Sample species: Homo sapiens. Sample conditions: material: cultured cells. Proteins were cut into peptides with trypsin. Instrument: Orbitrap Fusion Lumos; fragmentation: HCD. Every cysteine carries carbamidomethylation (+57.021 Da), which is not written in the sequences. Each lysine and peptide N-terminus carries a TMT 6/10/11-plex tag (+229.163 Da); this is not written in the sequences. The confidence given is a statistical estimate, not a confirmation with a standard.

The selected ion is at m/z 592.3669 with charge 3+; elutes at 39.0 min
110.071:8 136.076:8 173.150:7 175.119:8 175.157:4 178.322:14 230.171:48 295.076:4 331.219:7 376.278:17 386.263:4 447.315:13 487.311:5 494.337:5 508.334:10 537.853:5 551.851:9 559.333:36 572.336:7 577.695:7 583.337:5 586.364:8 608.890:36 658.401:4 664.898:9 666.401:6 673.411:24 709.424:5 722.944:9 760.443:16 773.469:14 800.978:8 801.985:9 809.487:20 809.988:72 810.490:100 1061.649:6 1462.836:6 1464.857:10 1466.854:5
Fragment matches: 230.171 -> whole tag; 559.333 -> b3; 608.890 -> y7++; 673.411 -> y4; 376.278 -> y1; 760.443 -> y5; 447.315 -> y2; 508.334 -> b5++; 664.898 -> b8++; 722.944 -> y9++; 551.851 -> b6++; 586.364 -> p-H2O+++; 331.219 -> b1; 666.401 -> y8++; 658.401 -> b4
Hits:
1. TLDVKSPEAK (99%)
Elemental formula: C71[13C]12H142N15[15N]3O23
Calculated monoisotopic mass: 1774.0809 Da
Precursor mass error: -1.1 ppm
Share of listed intensity explained: 42%
Backbone bonds with an ion: 8 of 9
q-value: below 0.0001
Species: Homo sapiens
Residues the ladder does not order: P7-E8